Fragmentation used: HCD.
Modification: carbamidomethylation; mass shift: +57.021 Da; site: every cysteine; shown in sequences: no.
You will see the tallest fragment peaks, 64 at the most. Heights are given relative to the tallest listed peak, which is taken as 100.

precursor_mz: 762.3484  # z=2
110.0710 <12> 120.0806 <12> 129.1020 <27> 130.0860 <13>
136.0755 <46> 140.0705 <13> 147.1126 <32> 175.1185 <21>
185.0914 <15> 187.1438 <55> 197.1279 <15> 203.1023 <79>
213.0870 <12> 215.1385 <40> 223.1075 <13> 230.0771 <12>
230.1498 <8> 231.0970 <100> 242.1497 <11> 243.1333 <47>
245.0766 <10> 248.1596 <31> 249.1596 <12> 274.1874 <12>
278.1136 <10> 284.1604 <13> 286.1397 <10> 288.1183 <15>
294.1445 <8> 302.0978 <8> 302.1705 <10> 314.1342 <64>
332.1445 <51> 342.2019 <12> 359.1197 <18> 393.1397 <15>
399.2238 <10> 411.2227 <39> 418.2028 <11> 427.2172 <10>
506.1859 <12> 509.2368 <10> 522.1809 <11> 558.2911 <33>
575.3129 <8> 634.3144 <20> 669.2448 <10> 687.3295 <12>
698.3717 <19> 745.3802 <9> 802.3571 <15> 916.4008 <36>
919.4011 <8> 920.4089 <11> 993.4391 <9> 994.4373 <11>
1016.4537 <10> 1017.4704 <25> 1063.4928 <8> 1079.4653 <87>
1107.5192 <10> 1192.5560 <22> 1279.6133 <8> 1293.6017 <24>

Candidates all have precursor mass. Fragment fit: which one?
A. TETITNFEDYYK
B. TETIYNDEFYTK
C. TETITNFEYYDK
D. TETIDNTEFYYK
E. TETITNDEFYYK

Selected: B, TETIYNDEFYTK. b and y ions that find a matching peak: 6 for A, 12 for B, 6 for C, 6 for D and 6 for E.

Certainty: 99%
What each peak is:
ion	m/z
immonium F	120.08
y1-H2O	129.10
y1-NH3	130.09
immonium Y	136.08
y1	147.11
internal TI-CO	187.14
internal TI-H2O	197.13
a2	203.10
b2-H2O	213.09
internal TI	215.14
internal ND	230.08
y2-H2O	230.15
b2	231.10
internal DE	245.08
y2	248.16
internal YN	278.11
b3-H2O	314.13
b3	332.14
internal NDE	359.12
internal YND	393.14
y3	411.22
b4-H2O	427.22
internal NDEF	506.19
internal YNDE	522.18
y4	558.29
y5	687.33
y6	802.36
y7	916.40
y8	1079.47
y9	1192.56
y10	1293.60